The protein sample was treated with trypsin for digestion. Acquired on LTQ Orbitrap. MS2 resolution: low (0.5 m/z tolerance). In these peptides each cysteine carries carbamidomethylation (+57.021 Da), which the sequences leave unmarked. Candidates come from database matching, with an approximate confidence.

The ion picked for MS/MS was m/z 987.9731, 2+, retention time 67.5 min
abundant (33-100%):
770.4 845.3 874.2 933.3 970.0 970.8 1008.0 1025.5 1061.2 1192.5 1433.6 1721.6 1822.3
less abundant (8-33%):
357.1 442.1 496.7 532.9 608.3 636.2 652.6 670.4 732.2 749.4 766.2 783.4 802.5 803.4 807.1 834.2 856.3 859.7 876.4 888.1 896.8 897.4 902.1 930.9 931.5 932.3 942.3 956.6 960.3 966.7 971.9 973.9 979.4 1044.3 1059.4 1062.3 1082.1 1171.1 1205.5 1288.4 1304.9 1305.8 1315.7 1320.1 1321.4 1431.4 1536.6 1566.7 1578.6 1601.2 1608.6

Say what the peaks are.
770.4: y6; 933.3: y7; 1061.2: y8; 1192.5: y9; 1433.6: y11; 874.2: y14²⁺; 931.5: y15²⁺; 357.1: b3; 670.4: b6; 783.4: b7; 1205.5: b10; 1608.6: b13; 1721.6: b14; 1044.3: y8-NH3; 1288.4: y10-NH3; 766.2: b7-NH3; 1431.4: b12-NH3; 1062.3: y8 isotope

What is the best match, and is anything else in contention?
INEANQLMQYDQCLTK(+6.02) 99%

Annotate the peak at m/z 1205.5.
The ion b10 accounts for m/z 1205.5: the first 10 residues (INEANQLMQY), charge 1+.